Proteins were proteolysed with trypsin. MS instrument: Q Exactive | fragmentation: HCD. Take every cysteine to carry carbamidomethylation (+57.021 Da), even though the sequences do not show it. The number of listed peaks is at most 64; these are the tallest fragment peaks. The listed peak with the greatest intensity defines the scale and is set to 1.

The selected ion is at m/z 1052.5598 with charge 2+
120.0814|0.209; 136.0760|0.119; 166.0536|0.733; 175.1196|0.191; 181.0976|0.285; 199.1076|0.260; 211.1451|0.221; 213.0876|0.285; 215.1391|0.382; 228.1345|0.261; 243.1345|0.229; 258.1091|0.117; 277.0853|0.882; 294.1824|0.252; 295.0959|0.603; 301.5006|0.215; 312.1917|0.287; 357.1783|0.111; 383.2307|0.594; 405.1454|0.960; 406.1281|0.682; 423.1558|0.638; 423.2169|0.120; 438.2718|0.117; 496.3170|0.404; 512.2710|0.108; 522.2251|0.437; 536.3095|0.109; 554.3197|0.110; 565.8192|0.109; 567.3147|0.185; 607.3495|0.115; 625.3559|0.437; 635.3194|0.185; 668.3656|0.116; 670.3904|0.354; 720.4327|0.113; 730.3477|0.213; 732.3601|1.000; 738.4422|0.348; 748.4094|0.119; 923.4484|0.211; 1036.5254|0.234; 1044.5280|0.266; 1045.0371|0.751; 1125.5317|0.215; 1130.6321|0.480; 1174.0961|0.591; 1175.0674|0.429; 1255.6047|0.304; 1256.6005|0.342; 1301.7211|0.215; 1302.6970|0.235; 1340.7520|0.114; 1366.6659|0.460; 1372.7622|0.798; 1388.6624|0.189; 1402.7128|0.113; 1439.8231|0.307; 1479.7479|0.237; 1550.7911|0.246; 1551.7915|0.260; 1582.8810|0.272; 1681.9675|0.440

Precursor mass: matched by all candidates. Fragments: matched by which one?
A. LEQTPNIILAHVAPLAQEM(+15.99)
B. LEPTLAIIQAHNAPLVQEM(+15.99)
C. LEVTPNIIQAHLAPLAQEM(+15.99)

B, sequence LEPTLAIIQAHNAPLVQEM(+15.99). b and y ions that find a matching peak: 5 for A, 17 for B and 5 for C.

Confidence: 0.99
Fragment annotation: 166.0536 y1; 181.0976 internal PT-H2O; 199.1076 internal PT; 211.1451 internal PL; 215.1391 a2; 228.1345 internal VQ; 243.1345 b2; 258.1091 internal QE; 277.0853 y2-H2O; 295.0959 y2; 312.1917 a3; 357.1783 internal VQE; 383.2307 internal PTLA; 405.1454 y3-H2O; 406.1281 y3-NH3; 423.1558 y3; 438.2718 internal PLVQ; 496.3170 internal PTLAI; 522.2251 y4; 536.3095 b5-H2O; 554.3197 b5; 567.3147 internal PLVQE; 607.3495 b6-H2O; 625.3559 b6; 668.3656 y6-CH4SO; 720.4327 b7-H2O; 732.3601 y6; 738.4422 b7; 1125.5317 y10; 1301.7211 b12; 1366.6659 y12; 1372.7622 b13; 1479.7479 y13; 1550.7911 y14; 1551.7915 y14 iso1; 1582.8810 b15; 1681.9675 b16